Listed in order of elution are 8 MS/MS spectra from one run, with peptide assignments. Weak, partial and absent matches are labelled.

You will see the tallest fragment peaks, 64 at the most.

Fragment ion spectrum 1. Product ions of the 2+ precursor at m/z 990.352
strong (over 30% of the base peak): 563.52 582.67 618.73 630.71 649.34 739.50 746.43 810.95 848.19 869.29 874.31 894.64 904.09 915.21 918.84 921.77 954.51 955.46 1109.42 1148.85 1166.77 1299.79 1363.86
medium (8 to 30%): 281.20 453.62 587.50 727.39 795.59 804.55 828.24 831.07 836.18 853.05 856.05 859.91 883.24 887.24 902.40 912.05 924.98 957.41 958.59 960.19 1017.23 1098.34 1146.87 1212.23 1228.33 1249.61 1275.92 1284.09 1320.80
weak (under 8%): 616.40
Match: not identified

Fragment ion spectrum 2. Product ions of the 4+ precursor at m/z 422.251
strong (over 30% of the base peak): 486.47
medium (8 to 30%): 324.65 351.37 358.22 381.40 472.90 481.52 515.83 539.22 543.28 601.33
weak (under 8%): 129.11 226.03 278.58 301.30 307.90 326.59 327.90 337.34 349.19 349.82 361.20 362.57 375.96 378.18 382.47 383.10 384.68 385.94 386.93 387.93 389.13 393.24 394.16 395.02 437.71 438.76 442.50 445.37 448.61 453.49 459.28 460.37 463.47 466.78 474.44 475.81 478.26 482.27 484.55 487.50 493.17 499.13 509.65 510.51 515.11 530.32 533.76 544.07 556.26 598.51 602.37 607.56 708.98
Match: unassigned

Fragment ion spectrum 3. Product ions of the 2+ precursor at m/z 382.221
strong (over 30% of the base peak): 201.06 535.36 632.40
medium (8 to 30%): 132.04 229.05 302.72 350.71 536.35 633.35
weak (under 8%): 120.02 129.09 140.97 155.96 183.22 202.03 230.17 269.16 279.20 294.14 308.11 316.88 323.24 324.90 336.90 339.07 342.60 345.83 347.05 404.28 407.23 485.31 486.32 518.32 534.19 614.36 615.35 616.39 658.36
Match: LDKAGFI [favoured, 75%]
Interpreted peaks: 535.36 (y5+), 201.06 (a2+), 632.40 (b6+), 229.05 (b2+), 536.35 (y5+ isotope), 132.04 (y1+), 279.20 (y2+), 615.35 (b6-NH3+), 485.31 (b5+), 518.32 (y5-NH3+), 614.36 (b6-H2O+), 407.23 (y4+), 616.39 (b6-NH3+ isotope), 486.32 (b5+ isotope)

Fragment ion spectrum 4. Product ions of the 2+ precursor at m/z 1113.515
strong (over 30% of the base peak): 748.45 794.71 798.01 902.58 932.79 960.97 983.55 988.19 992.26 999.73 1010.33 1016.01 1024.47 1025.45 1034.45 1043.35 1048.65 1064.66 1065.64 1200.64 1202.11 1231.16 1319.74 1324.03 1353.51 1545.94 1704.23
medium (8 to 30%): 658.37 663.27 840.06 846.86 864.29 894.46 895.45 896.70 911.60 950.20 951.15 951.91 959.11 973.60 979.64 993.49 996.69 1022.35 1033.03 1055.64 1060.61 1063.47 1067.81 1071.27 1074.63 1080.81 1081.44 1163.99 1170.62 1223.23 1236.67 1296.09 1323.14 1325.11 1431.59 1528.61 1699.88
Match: DQPLKVNTC[Carbamidomethyl]SESGNQYLLC[Carbamidomethyl] [probable, 90%]
Modified residues: carbamidomethylation on C9 and carbamidomethylation on C19 | Calculated mass: 2225.0093 Da | Explained intensity: 14% | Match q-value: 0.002 | Species: Schizosaccharomyces pombe | Order not shown by the fragments: D1-Q2, P3-N7, S10-Y16
Interpreted peaks: 992.26 (y17++), 1024.47 (b18++), 663.27 (b6-H2O+), 1170.62 (y10+), 896.70 (b8+), 1431.59 (y12+), 1528.61 (y13-NH3+), 911.60 (b16++)

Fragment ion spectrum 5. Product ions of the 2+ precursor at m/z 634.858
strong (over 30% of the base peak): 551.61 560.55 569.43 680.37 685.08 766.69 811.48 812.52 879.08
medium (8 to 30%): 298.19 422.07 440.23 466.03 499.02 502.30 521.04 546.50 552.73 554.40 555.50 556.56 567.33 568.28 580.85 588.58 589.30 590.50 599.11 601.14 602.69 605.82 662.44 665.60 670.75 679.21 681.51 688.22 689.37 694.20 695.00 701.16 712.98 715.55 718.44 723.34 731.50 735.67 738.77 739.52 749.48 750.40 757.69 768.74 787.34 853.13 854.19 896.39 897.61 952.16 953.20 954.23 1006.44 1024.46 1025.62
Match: DQQPDRRKII [favoured, 80%]
Interpreted peaks: 569.43 (b9++), 1024.46 (b8+), 1006.44 (b8-H2O+), 896.39 (b7+), 723.34 (b6-NH3+)

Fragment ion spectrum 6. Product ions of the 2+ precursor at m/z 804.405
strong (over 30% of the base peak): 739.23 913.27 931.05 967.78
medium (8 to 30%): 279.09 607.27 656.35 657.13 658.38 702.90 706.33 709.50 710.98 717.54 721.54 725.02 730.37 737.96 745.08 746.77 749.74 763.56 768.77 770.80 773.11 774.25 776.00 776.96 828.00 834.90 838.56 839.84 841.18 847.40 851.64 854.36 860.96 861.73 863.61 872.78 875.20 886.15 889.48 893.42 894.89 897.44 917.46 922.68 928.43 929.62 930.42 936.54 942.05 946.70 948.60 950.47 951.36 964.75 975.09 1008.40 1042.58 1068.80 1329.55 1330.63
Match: DIENWSAGQKSLFL [uncertain, 40%]
Interpreted peaks: 739.23 (b13++), 1329.55 (b12+), 745.08 (b6+), 863.61 (y8+), 1330.63 (b12+ isotope), 607.27 (y5+), 950.47 (y9+), 279.09 (y2+)

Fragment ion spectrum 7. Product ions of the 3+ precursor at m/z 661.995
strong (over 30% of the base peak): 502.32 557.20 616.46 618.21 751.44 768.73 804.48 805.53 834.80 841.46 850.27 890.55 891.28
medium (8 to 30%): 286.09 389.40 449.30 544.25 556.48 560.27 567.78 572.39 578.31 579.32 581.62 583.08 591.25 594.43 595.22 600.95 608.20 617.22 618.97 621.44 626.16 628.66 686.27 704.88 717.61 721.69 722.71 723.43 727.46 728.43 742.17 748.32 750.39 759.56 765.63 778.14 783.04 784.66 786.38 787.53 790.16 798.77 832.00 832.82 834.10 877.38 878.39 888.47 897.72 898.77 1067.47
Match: no confident match

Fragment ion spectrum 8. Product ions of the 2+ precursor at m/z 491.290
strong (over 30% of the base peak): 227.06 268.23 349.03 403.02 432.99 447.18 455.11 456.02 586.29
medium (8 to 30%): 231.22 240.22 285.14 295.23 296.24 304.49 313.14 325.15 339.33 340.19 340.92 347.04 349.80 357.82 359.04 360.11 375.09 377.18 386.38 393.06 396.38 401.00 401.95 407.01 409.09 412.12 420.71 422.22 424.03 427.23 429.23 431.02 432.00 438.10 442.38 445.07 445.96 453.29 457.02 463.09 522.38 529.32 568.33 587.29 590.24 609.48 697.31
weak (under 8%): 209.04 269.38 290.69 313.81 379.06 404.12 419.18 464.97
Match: none found

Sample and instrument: Derived from Schizosaccharomyces pombe OY26. Sample details: strain: oy26; material: whole cell lysate; extract: in-gel digest with AspN. Protease for the digest: Asp-N. Precursors were fragmented using CID; instrument: LTQ Orbitrap Elite. Fragments were measured at unit resolution, so match them within 0.5 m/z.